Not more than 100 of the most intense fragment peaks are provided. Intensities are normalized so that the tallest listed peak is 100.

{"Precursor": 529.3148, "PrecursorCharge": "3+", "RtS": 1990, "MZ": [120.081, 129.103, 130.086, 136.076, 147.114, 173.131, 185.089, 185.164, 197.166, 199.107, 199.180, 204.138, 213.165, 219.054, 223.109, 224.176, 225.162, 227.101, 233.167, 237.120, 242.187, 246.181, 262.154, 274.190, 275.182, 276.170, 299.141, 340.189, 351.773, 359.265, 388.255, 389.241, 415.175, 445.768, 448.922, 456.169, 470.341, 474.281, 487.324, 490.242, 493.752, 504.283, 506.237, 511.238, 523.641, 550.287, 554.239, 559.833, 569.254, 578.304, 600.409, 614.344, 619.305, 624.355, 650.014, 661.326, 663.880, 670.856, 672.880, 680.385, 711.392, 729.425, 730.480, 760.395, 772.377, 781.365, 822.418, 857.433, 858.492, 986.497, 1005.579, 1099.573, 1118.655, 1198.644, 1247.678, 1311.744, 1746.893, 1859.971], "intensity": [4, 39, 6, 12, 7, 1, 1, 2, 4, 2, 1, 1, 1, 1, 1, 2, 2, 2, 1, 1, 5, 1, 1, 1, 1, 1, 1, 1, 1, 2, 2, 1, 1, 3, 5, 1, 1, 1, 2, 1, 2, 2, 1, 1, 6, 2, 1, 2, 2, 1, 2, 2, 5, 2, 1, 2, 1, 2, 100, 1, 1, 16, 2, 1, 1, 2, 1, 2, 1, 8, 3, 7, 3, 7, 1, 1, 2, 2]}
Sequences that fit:
- KLPEIFERVDIVK | 0.99
Modified residues: none | Formula: C74H124N18O20 | Theoretical neutral mass: 1584.9239 Da | Share of listed intensity explained: 66% | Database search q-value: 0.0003 | From protein: Protein SIEVE ELEMENT OCCLUSION B (E6C27_scaffold501G001880, A0A5A7V141) | Residues: 171-183
Ions assigned:
- 672.880: y11 2+
- 129.103: y1-H2O
- 729.425: y12 2+
- 147.114: y1
- 523.641: p-NH3 3+
- 130.086: y1-NH3
- 242.187: b2
- 448.922: y11 3+
- 120.081: imm F
- 1005.579: y8
- 1118.655: y9
- 614.344: b10 2+
- 224.176: b2-H2O
- 227.101: int. PE
- 199.107: int. PE-CO
- 624.355: y10 2+
- 359.265: y3
- 225.162: b2-NH3
- 559.833: y9 2+
- 246.181: y2
- 340.189: int. LPE
- 1247.678: y10
- 663.880: y11-H2O 2+
- 858.492: y7

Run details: The analysed material came from Cucumis melo var. momordica. The study characterises the proteome of extracellular vesicles isolated from melon phloem sap and asks how it changes in response to aphid infestation. Vesicle samples from aphid-infested and non-infested plants were analysed; each run holds two pooled samples, with two runs per condition. Peptides were generated by digestion with trypsin. Instrument used: TripleTOF 5600.